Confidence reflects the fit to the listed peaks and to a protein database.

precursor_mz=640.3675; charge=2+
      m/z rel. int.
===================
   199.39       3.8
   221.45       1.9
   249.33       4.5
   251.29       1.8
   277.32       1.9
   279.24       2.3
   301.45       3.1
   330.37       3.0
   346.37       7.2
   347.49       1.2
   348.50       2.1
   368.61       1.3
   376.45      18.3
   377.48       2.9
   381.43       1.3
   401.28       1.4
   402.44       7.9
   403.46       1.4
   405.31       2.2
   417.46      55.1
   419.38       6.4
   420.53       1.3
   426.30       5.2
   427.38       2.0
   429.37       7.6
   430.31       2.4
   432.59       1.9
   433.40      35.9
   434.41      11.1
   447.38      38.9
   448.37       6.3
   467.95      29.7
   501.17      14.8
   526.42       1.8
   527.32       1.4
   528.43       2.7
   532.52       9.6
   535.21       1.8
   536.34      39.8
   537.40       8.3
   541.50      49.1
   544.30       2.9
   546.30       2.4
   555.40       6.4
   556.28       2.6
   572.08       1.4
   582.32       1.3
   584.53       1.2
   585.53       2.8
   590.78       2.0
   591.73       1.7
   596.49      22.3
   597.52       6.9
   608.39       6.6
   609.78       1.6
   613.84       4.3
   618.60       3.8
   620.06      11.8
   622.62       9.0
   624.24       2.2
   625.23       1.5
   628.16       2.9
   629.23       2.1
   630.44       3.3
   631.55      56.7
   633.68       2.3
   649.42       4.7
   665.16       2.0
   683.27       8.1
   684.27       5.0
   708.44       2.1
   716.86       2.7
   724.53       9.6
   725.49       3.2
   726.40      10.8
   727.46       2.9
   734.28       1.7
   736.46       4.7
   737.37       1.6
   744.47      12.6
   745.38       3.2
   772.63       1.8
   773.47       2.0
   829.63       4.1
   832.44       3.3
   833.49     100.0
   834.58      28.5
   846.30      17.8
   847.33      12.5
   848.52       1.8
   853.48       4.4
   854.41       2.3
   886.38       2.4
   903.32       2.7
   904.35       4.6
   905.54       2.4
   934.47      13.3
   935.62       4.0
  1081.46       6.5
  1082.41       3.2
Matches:
* VVFTPSIC(+57.02)K(+229.16)	very high, 99%
Calculated mass: 1278.7209 Da | Precursor mass error: -0.3 ppm | Matched intensity: 62% | Bonds covered: 7 of 8 | From protein: Latent-transforming growth factor beta-binding protein 1 (Ltbp1, Q8CG19) | Protein positions: 346-354 | Organism: Mus musculus | Order not fixed by the main ion series: none
Ions assigned: 376.45 -> y1 +K(+229.16), 536.34 -> y2 +C(+57.02), 649.42 -> y3 +I, 736.46 -> y4 +S, 833.49 -> y5 +P, 417.46 -> y5 2+, 934.47 -> y6 +T, 467.95 -> y6 2+, 541.50 -> y7 2+ +F, 346.37 -> b3 +VVF, 447.38 -> b4 +T, 544.30 -> b5 +P, 744.47 -> b7 +SI, 904.35 -> b8 +C(+57.02), 532.52 -> y7-H2O 2+, 429.37 -> b4-H2O, 726.40 -> b7-H2O, 631.55 -> parent-H2O 2+, 377.48 -> y1 iso1, 430.31 -> b4-H2O iso1, 448.37 -> b4 iso1, 537.40 -> y2 iso1, 727.46 -> b7-H2O iso1, 737.37 -> y4 iso1, 745.38 -> b7 iso1, 834.58 -> y5 iso1, 905.54 -> b8 iso1, 935.62 -> y6 iso1

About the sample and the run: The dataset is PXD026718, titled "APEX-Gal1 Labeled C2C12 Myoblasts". Species sampled: Mus musculus. Sample conditions: strain: C2C12; material: myoblast cells; treatment: APEX-galectin-1 proximity labeling; extract: streptavidin enrichment of biotinylated proteins. Proteolysis was carried out with trypsin. The fragmentation method was CID, and the measurements were made on Orbitrap Fusion. Fragments were measured at unit resolution, so match them within 0.5 m/z.